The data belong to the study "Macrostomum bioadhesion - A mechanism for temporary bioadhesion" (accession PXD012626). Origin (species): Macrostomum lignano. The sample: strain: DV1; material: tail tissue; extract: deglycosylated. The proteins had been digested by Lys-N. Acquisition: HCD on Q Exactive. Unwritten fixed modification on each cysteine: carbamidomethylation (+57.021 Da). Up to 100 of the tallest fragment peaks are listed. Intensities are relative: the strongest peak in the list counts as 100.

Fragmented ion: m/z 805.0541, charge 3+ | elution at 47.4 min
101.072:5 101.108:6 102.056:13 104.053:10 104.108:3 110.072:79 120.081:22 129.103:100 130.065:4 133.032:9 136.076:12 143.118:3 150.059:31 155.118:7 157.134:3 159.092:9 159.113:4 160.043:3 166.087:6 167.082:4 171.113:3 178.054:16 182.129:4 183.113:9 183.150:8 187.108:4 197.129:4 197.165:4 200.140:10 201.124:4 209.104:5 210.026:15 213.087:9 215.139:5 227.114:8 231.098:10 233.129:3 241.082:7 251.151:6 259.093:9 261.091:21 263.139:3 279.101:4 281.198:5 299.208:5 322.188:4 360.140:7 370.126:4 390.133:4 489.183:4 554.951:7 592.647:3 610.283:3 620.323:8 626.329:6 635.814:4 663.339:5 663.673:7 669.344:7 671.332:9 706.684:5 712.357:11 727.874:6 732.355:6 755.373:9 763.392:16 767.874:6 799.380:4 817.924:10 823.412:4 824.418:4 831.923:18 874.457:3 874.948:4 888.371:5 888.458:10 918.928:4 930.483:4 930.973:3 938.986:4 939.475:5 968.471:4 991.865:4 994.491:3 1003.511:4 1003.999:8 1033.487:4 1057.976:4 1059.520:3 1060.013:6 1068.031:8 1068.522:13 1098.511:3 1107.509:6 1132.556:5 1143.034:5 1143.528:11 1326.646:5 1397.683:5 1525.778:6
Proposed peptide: KAVEAWRNGEEALAHLTEEEM, probability 0.99
Modifications: none; Chemical formula: C103H161N29O36S; Calculated monoisotopic mass: 2412.1380 Da; Error: +1.0 ppm; Explained intensity: 51%; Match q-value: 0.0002; Measured neutral mass: 2412.140 Da; Order taken from the database: E4-E11
Explained peaks:
- 150.059: y1
- 279.101: y2
- 888.371: y7
- 1143.528: y10
- 1057.976: y18++
- 1107.509: y19++
- 1143.034: y20++
- 200.140: b2
- 299.208: b3
- 635.814: b11++
- 671.332: b12++
- 727.874: b13++
- 1525.778: b14
- 763.392: b14++
- 831.923: b15++
- 888.458: b16++
- 938.986: b17++
- 1003.511: b18++
- 1068.031: b19++
- 1132.556: b20++
- 261.091: y2-H2O
- 390.133: y3-H2O
- 1098.511: y19-H2O++
- 182.129: b2-H2O
- 183.113: b2-NH3
- 281.198: b3-H2O
- 823.412: b15-NH3++
- 930.483: b17-NH3++
- 1059.520: b19-NH3++
- 101.108: a1
- 799.380: p-NH3+++
- 143.118: internal-AV-CO
- 171.113: internal-AV
- 197.129: internal-LT-H2O
- 209.104: internal-AH
- 213.087: internal-TE-H2O
- 215.139: internal-LT
- 231.098: internal-TE
- 241.082: internal-EE-H2O
- 251.151: internal-HL
- 259.093: internal-EE
- 322.188: internal-LAH
- 360.140: internal-TEE
- 489.183: internal-TEEE
- 102.056: imm(E)
- 104.053: imm(M)
- 110.072: imm(H)
- 159.092: imm(W)
- 1060.013: b19-NH3++ M+1